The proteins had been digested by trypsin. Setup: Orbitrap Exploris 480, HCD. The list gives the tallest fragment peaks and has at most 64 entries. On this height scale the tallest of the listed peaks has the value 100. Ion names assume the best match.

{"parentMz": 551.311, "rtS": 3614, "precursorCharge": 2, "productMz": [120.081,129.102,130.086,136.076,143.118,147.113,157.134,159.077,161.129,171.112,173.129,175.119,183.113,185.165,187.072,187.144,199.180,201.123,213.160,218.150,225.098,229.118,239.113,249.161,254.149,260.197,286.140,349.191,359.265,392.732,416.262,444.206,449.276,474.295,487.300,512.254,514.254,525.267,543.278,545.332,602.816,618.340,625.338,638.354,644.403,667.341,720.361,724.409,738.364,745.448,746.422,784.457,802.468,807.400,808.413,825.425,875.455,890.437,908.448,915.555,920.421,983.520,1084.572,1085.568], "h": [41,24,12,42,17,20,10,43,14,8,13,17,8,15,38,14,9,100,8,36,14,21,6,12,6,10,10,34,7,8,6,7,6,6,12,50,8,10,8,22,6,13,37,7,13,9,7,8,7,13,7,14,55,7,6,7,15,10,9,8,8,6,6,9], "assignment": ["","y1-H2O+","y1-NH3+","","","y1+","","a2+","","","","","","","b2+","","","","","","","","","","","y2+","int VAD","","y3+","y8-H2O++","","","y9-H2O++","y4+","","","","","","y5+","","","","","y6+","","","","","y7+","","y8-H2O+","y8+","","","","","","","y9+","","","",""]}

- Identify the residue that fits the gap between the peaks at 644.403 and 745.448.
  The step is 101.045; threonine (T) has residue mass 101.048 and matches it.

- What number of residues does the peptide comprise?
  Residue count: 11.

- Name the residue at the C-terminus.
  Lysine (K).

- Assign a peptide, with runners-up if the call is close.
  DALGTVADVIK
Confidence in the match: 0.99
Could also be: none in contention